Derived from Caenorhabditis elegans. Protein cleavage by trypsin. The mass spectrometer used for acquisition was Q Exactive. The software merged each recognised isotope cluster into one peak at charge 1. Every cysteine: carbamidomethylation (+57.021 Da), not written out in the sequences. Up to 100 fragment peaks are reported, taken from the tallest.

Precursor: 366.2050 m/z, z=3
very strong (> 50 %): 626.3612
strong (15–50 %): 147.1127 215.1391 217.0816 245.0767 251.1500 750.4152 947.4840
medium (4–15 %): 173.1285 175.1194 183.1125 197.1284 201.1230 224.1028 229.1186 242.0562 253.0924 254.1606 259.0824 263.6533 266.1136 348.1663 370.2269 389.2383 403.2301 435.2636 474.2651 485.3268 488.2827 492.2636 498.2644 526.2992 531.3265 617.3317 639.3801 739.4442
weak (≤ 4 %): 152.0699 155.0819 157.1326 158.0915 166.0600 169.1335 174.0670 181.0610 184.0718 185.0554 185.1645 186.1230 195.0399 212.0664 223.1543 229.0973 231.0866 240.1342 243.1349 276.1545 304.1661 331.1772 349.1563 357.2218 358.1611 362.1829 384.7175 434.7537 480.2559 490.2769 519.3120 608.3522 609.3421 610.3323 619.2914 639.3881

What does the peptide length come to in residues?
9 residues in total.

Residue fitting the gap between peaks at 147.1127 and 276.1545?
The interval measures 129.0418 and matches glutamate (E), residue mass 129.0426.

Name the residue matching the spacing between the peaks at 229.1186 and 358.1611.
The interval measures 129.0425 and matches glutamate (E), residue mass 129.0426.

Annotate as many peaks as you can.
y1	147.1127
a2	201.1230
b2	229.1186
y2	276.1545
b3	358.1611
y6^2+	370.2269
y7^2+	434.7537
internal-PRPE	480.2559
y8^2+	492.2636
y5-H2O	608.3522
y5-NH3	609.3421
y5	626.3612
y6	739.4442

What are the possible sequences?
IDEIPRPEK
Probability correct: 99%

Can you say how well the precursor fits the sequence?
The deviation from the calculated m/z of 366.2048 is +0.7 ppm.

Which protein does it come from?
Uterine Lumin Expressed/locailized (ule-2, Q067X2), residues 48 to 56.

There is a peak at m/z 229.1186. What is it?
The ion at m/z 229.1186 is b2, corresponding to the first 2 residues (ID), charge 1+.